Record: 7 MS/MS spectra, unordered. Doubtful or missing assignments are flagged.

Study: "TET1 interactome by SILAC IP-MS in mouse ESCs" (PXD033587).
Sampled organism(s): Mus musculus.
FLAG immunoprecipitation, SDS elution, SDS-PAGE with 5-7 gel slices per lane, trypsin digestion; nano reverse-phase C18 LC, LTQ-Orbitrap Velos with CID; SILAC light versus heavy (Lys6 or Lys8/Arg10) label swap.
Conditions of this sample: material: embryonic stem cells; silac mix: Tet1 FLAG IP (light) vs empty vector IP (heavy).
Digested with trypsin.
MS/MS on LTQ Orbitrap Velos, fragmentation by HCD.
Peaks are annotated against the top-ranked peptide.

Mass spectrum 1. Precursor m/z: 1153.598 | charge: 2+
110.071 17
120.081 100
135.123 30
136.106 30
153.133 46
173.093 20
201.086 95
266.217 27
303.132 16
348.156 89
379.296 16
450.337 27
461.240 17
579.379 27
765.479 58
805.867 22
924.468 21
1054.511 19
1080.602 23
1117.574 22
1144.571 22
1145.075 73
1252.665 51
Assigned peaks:
| m/z | ion |
|---|---|
| 153.133 | y1 +K[+6.0201] |
| 266.217 | y2 +I |
| 379.296 | y3 +L |
| 450.337 | y4 +A |
| 579.379 | y5 +E |
| 765.479 | y7 +SV |
| 1252.665 | y12 |
| 201.086 | b2 +EA |
| 348.156 | b3 +F |
| 461.240 | b4 +L |
| 1054.511 | b9 |
| 135.123 | y1-H2O |
| 136.106 | y1-NH3 |
| 805.867 | b15-H2O^2+ |
| 173.093 | a2 |
| 1144.571 | prec-H2O^2+ |
| 1145.075 | prec-NH3^2+ |
| 120.081 | imm. F |
Candidate: EAFLNTEDK[+6.0201]GDSLDSVEALIK[+6.0201], probability 99%

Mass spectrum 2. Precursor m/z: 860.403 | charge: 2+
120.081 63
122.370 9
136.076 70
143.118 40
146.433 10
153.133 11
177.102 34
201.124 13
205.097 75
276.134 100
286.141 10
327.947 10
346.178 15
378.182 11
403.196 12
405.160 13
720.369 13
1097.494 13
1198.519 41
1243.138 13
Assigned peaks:
| m/z | ion |
|---|---|
| 153.133 | y1 +K[+6.0201] |
| 720.369 | y6 |
| 1097.494 | y9 +FDD |
| 1198.519 | y10 +T |
| 205.097 | b2 +GF |
| 276.134 | b3 +A |
| 177.102 | a2 |
| 201.124 | VT internal |
| 120.081 | imm. F |
Candidate: GFAFVTFDDHDTVDK[+6.0201], probability 90%

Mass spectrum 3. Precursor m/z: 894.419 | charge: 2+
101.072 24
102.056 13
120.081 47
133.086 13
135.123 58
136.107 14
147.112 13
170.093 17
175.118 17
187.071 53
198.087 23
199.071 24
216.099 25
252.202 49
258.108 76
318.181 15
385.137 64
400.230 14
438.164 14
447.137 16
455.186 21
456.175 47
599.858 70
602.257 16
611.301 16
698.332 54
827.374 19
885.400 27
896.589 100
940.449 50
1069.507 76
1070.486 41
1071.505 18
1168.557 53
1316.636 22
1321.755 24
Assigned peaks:
| m/z | ion |
|---|---|
| 252.202 | y2 +VK[+6.0201] |
| 611.301 | y5 +EDD |
| 698.332 | y6 +S |
| 827.374 | y7 +E |
| 940.449 | y8 +L |
| 1069.507 | y9 +E |
| 1168.557 | y10 +V |
| 216.099 | b2 +QS |
| 135.123 | y1-H2O |
| 136.107 | y1-NH3 |
| 198.087 | b2-H2O |
| 199.071 | b2-NH3 |
| 385.137 | b4-NH3 |
| 455.186 | b5-H2O |
| 456.175 | b5-NH3 |
| 602.257 | b6-H2O |
| 101.072 | a1 |
| 187.071 | GE internal |
| 258.108 | GEA internal |
| 318.181 | AFV internal |
| 447.137 | SEDD internal |
| 102.056 | imm. E |
| 120.081 | imm. F |
Candidate: QSGEAFVELESEDDVK[+6.0201], probability 99%

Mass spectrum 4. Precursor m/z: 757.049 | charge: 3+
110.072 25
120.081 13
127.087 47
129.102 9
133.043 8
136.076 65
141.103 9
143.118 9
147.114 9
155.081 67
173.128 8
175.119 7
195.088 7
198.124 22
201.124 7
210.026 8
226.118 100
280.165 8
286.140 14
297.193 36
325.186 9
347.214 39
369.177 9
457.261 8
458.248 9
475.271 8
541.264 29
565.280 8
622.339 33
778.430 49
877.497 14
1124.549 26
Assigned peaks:
| m/z | ion |
|---|---|
| 347.214 | y3 +HGK[+6.0201] |
| 475.271 | y4 +Q |
| 622.339 | y5 +F |
| 778.430 | y7 +GV |
| 877.497 | y8 +V |
| 155.081 | b2 +GP |
| 226.118 | b3 +A |
| 325.186 | b4 +V |
| 457.261 | y4-H2O |
| 458.248 | y4-NH3 |
| 127.087 | a2 |
| 198.124 | a3 |
| 297.193 | a4 |
| 195.088 | HG internal |
| 286.140 | GID internal |
| 110.072 | imm. H |
| 120.081 | imm. F |
| 133.043 | imm. C(cam) |
| 136.076 | imm. Y |
Candidate: GPAVGIDLGTTYSC[+57.0215]VGVFQHGK[+6.0201], probability 90%

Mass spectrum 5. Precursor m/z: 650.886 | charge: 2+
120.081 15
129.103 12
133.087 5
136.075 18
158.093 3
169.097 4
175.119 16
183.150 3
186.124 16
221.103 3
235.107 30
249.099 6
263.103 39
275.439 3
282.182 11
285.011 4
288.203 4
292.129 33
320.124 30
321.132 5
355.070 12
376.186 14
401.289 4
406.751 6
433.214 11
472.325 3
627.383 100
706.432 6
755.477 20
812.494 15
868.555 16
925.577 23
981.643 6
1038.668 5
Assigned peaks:
| m/z | ion |
|---|---|
| 175.119 | y1 +R |
| 288.203 | y2 +L |
| 401.289 | y3 +L |
| 627.383 | y5 +PE |
| 812.494 | y6 +K[+57.0215] |
| 406.751 | y6^2+ |
| 925.577 | y7 +L |
| 1038.668 | y8 +L |
| 263.103 | b2 +DF |
| 376.186 | b3 +L |
| 158.093 | y1-NH3 |
| 235.107 | a2 |
| 120.081 | imm. F |
Candidate: DFLLK[+57.0215]PELLR, probability 70%; something unlisted, probability 30%

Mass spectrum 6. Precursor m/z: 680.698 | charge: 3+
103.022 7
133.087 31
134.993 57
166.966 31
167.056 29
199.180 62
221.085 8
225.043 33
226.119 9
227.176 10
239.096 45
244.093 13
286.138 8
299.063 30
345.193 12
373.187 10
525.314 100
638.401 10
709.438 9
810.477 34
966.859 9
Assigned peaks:
| m/z | ion |
|---|---|
| 525.314 | y5 |
| 638.401 | y6 +L |
| 709.438 | y7 +A |
| 227.176 | b2 +II |
| 810.477 | b8 |
| 199.180 | a2 |
| 226.119 | PGA internal |
| 244.093 | DQ internal |
| 373.187 | PGAF internal |
Candidate: IIGLDQVAGM[+15.9949]SETALPGAFK[+6.0201], probability 90%

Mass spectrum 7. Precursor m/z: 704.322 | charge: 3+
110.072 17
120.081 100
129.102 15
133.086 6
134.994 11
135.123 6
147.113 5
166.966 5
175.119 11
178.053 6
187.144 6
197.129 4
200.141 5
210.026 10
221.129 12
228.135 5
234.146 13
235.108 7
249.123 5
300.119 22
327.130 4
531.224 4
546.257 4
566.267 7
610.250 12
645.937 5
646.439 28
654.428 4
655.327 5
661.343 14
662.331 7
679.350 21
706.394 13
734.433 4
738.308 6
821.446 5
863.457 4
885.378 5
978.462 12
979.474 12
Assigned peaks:
| m/z | ion |
|---|---|
| 147.113 | y1 +K |
| 234.146 | y2 +S |
| 610.250 | y5 +NM[+15.9949]N[+0.9840] |
| 738.308 | y6 +Q |
| 885.378 | y7 +F |
| 228.135 | b2 +NL |
| 566.267 | b5 +NHS |
| 679.350 | b6 +L |
| 978.462 | b9 +PSD |
| 129.102 | y1-H2O |
| 661.343 | b6-H2O |
| 662.331 | b6-NH3 |
| 200.141 | a2 |
| 221.129 | FT-CO internal |
| 249.123 | FT internal |
| 300.119 | PSD internal |
| 110.072 | imm. H |
| 120.081 | imm. F |
Candidate: NLNHSLPSDFTFQNM[+15.9949]N[+0.9840]SK, probability 75%; NLNHSLPSDFTFQN[+0.9840]M[+15.9949]NSK, probability 25%
The peaks do not settle the modification site.